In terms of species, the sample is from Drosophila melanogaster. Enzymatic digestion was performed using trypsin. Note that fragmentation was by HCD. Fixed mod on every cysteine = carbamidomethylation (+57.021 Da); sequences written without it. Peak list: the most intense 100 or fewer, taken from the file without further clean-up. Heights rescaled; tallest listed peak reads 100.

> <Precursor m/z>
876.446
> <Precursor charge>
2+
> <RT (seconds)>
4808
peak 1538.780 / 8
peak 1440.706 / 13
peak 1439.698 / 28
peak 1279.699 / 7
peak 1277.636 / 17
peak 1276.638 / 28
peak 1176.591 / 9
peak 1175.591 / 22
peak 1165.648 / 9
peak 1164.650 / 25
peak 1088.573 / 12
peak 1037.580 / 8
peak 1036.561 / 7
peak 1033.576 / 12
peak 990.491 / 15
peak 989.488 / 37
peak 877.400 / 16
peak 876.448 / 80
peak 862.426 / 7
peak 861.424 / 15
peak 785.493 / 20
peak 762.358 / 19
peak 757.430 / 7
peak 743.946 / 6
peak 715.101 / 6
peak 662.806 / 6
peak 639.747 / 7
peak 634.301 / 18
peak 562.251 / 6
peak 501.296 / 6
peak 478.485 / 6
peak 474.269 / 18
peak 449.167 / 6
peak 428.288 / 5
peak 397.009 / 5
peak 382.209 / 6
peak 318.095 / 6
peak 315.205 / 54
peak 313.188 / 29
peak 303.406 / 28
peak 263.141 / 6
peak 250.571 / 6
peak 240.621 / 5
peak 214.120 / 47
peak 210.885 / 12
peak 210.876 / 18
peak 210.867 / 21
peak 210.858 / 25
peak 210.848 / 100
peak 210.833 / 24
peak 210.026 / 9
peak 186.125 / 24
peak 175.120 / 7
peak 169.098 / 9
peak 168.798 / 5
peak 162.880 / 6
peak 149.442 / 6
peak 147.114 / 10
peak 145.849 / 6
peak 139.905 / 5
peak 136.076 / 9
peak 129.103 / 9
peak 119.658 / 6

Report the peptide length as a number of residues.
It contains 15 residues.

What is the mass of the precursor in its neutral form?
1750.877 Da, found by subtracting 1.00728 from the m/z and multiplying the difference by 2.

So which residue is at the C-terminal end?
R (arginine).

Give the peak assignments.
- 175.120: y1 +R
- 474.269: y4 +PTT
- 634.301: y5 +C
- 762.358: y6 +Q
- 861.424: y7 +V
- 989.488: y8 +Q
- 1175.591: y10 +SV
- 1276.638: y11 +T
- 1439.698: y12 +Y
- 1538.780: y13 +V
- 214.120: b2 +NV
- 313.188: b3 +V
- 186.125: a2
- 876.448: precursor^2+
- 136.076: immonium Y
- 862.426: y7 isotope
- 990.491: y8 isotope
- 1176.591: y10 isotope
- 1277.636: y11 isotope
- 1440.706: y12 isotope

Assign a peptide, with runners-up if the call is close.
NVVYTSVQVQCPTTR, 99%

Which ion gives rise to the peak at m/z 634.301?
The peak at m/z 634.301 is the ion y5, which here means the last 5 residues (CPTTR), charge 1+.

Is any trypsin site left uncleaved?
There are none.

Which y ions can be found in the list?
y1, y4, y5, y6, y7, y8, y10, y11, y12 and y13.